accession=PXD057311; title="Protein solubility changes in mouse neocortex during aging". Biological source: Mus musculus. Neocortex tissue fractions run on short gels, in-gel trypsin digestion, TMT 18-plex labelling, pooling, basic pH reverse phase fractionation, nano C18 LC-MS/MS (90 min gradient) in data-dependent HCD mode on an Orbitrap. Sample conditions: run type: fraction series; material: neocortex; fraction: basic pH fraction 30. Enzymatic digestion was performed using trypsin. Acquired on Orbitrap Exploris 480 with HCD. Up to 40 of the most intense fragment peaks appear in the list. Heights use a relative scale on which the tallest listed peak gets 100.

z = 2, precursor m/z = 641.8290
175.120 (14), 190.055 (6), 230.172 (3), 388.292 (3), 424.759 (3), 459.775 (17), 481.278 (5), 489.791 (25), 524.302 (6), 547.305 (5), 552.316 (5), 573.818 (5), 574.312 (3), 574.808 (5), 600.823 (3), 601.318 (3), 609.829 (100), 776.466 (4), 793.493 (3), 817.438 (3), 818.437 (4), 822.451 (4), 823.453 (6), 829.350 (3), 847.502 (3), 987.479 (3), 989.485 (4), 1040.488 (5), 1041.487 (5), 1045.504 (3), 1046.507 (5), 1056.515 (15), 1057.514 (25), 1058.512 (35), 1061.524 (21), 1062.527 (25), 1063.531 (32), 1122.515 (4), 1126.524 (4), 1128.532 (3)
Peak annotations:
y1+: 175.120
b1+: 190.055
y6-NH3++: 481.278
y6++: 489.791
y7++: 547.305
precursor-CH4SO++: 609.829
y4-NH3+: 776.466
y4+: 793.493
y5-NH3+: 847.502
Interpretation: [Acetyl]-M[Oxidation]DNAGK[TMTpro]ER
Reliability: 99%
Modifications: acetylation on the N-terminus, oxidation on M1 and a TMTpro tag on K6 | Theoretical neutral mass: 1281.6308 Da | Error: +9.9 ppm | Share of listed intensity explained: 39% | Cleavages seen: 4 of 7 | Protein's organism: Mus musculus | Measured neutral mass: 1281.643 Da